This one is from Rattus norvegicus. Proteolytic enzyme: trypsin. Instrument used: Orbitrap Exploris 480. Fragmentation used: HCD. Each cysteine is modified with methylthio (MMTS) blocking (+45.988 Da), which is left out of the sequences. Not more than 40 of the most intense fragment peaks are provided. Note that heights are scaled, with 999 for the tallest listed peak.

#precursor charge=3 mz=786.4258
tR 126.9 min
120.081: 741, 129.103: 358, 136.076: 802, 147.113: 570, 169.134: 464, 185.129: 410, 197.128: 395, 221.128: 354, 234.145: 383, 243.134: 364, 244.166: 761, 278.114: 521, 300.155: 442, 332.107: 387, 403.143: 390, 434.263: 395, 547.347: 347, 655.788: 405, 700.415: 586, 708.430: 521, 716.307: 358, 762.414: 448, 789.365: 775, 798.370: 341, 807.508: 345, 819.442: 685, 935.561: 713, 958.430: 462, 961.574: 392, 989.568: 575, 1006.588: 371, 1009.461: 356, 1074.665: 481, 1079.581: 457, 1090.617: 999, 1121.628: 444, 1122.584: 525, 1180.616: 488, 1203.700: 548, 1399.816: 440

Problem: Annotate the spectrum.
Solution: 129.103: y1-H2O; 147.113: y1; 234.145: y2; 300.155: int(DAL); 332.107: b3; 403.143: b4; 434.263: y4; 547.347: y5; 700.415: y13 2+; 716.307: b7; 958.430: b9; 989.568: y9; 1090.617: y10; 1203.700: y11; 1399.816: y13

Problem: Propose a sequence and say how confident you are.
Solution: SEDALEALEPVLTSQNILSISK (0.99)

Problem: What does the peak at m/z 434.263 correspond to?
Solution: m/z 434.263 is assigned as y4, that is, the last 4 residues (SISK), charge 1+.

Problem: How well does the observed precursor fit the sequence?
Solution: The theoretical value, m/z 786.4197, yields a relative error of +7.7 ppm.

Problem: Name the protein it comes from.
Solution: NBAS subunit of NRZ tethering complex (Nbas, F1M0U5), residues 1829 to 1850; the same sequence is also encoded elsewhere (other genes: 1).

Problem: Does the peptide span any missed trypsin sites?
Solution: There are none.